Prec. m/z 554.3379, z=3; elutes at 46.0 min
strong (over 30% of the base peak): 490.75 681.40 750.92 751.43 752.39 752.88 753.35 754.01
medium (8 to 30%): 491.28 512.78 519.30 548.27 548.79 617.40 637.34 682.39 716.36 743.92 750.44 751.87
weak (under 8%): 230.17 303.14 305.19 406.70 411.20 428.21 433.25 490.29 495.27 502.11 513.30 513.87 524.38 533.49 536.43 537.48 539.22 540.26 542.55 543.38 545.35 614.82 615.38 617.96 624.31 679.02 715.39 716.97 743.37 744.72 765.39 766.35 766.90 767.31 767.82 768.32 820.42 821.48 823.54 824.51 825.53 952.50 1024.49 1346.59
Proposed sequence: [+304.2071]-QK[+304.2071]DGPVPVGR, confident
Modifications: a TMTpro tag on the N-terminus and a TMTpro tag on K2; Molecular formula: C61[13C]14H127N17[15N]4O20; Calculated monoisotopic mass: 1659.9917 Da; Bonds covered: 6 of 9; Organism: Streptomyces formicae; Precursor neutral mass: 1659.992 Da
Peak assignments: 411.20: y(4)-NH3; 428.21: y(4); 433.25: b(1); 490.75: b(3)^2; 519.30: b(4)^2; 548.27: p-H2O^3; 614.82: y(9)^2; 617.40: b(6)^2; 624.31: y(6); 681.40: y(7); 682.39: y(7) iso1; 715.39: b(8)^2; 743.92: b(9)^2

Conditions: Organism: Streptomyces formicae. Conditions of this sample: material: whole-cell biomass; medium: SFM agar; time: 5 days growth. The proteins underwent trypsin digestion. Fragmentation was carried out by CID, with Orbitrap Eclipse as the instrument. Low-resolution MS/MS; allow 0.5 m/z on fragment masses.